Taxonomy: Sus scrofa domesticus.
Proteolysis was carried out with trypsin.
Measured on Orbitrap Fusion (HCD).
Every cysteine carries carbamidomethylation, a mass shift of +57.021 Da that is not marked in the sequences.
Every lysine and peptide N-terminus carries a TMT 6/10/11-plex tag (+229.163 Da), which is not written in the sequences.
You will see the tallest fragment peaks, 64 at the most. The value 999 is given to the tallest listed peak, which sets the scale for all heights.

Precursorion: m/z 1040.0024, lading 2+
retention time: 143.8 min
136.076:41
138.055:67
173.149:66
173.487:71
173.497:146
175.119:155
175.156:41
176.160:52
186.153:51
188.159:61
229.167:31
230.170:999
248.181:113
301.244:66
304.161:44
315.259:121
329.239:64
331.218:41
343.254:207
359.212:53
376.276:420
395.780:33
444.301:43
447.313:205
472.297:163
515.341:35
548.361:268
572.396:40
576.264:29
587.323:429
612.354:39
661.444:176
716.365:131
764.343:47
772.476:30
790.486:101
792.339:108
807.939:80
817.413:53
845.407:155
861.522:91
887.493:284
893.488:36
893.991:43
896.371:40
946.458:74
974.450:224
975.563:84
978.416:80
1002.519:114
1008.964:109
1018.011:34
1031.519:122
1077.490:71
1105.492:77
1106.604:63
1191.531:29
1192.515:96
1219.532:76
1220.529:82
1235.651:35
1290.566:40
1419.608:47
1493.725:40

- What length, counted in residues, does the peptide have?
  Residues: 16.

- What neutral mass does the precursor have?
  With 1.00728 as the proton mass, (m/z − 1.00728) × 2 = 2077.990 Da.

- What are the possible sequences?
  {"EGCSEWVDALQGLTER": "99%"}

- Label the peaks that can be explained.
  175.12 = y1, 304.16 = y2, 887.49 = y8, 1002.52 = y9, 359.21 = b1, 576.26 = b3, 792.34 = b5, 978.42 = b6, 1077.49 = b7, 1192.52 = b8, 331.22 = a1, 764.34 = a5, 230.17 = intact tag
Probably mixed in: LEDEEEMNAELTAK, charge 2, m/z 1040.53; its peaks: 376.28 = y1, 447.31 = y2, 472.30 = b2, 548.36 = y3, 587.32 = b3, 661.44 = y4, 716.37 = b4, 790.49 = y5, 845.41 = b5, 861.52 = y6, 974.45 = b6, 975.56 = y7, 1105.49 = b7, 1106.60 = y8, 1219.53 = b8, 1235.65 = y9, 1290.57 = b9, 1419.61 = b10, 1493.73 = y11